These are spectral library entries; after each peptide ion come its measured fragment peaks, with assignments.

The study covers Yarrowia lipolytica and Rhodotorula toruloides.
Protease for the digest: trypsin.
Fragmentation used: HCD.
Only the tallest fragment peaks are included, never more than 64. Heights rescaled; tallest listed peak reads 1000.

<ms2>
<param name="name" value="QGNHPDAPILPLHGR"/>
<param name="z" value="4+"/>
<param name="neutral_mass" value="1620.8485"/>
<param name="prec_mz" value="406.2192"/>
<msms>
<peak m_z="110.071" h="115" annotation="immonium H"/>
<peak m_z="175.119" h="58" annotation="y1"/>
<peak m_z="178.323" h="67"/>
<peak m_z="183.149" h="308" annotation="internal PI-CO"/>
<peak m_z="185.103" h="74" annotation="y3^2"/>
<peak m_z="188.071" h="39"/>
<peak m_z="199.180" h="47"/>
<peak m_z="211.144" h="184" annotation="internal PI"/>
<peak m_z="213.086" h="39" annotation="internal PD"/>
<peak m_z="232.140" h="86" annotation="y2"/>
<peak m_z="252.892" h="40"/>
<peak m_z="284.124" h="31" annotation="internal PDA"/>
<peak m_z="290.172" h="387" annotation="y5^2"/>
<peak m_z="293.622" h="45"/>
<peak m_z="301.524" h="184" annotation="y8^3"/>
<peak m_z="308.112" h="35"/>
<peak m_z="312.859" h="47"/>
<peak m_z="316.133" h="48" annotation="b6-H2O^2"/>
<peak m_z="316.625" h="32" annotation="b6-NH3^2"/>
<peak m_z="324.229" h="67" annotation="internal PIL"/>
<peak m_z="327.846" h="90"/>
<peak m_z="327.884" h="179"/>
<peak m_z="329.140" h="39"/>
<peak m_z="330.869" h="78"/>
<peak m_z="345.856" h="485"/>
<peak m_z="346.714" h="123" annotation="y6^2"/>
<peak m_z="351.651" h="119" annotation="b7-H2O^2"/>
<peak m_z="352.177" h="29"/>
<peak m_z="360.656" h="29" annotation="b7^2"/>
<peak m_z="369.199" h="325" annotation="y3"/>
<peak m_z="375.140" h="30"/>
<peak m_z="381.176" h="35" annotation="internal PDAP"/>
<peak m_z="391.182" h="52"/>
<peak m_z="392.167" h="111"/>
<peak m_z="395.897" h="37" annotation="y11^3"/>
<peak m_z="400.178" h="211" annotation="b8-H2O^2"/>
<peak m_z="400.670" h="61" annotation="b8-NH3^2"/>
<peak m_z="401.717" h="33" annotation="prec-H2O^4"/>
<peak m_z="409.184" h="74" annotation="b8^2"/>
<peak m_z="419.179" h="54" annotation="b4-H2O"/>
<peak m_z="420.162" h="146" annotation="b4-NH3"/>
<peak m_z="442.721" h="52"/>
<peak m_z="451.784" h="63" annotation="y8^2"/>
<peak m_z="456.720" h="72" annotation="b9-H2O^2"/>
<peak m_z="482.283" h="183" annotation="y4"/>
<peak m_z="494.260" h="52" annotation="internal PDAPI"/>
<peak m_z="562.306" h="37" annotation="y5-NH3"/>
<peak m_z="579.336" h="1000" annotation="y5"/>
<peak m_z="592.245" h="32"/>
<peak m_z="606.272" h="43"/>
<peak m_z="615.213" h="34"/>
<peak m_z="632.241" h="356" annotation="b6-NH3"/>
<peak m_z="675.283" h="72"/>
<peak m_z="685.267" h="33"/>
<peak m_z="692.419" h="193" annotation="y6"/>
<peak m_z="702.293" h="64" annotation="b7-H2O"/>
<peak m_z="703.279" h="303" annotation="b7-NH3"/>
<peak m_z="720.308" h="65" annotation="b7"/>
<peak m_z="800.334" h="28" annotation="b8-NH3"/>
<peak m_z="802.378" h="31"/>
<peak m_z="805.505" h="58" annotation="y7"/>
<peak m_z="885.420" h="38"/>
<peak m_z="912.428" h="48" annotation="b9-H2O"/>
<peak m_z="913.416" h="100" annotation="b9-NH3"/>
</msms>
</ms2>
Chance of being right: 0.99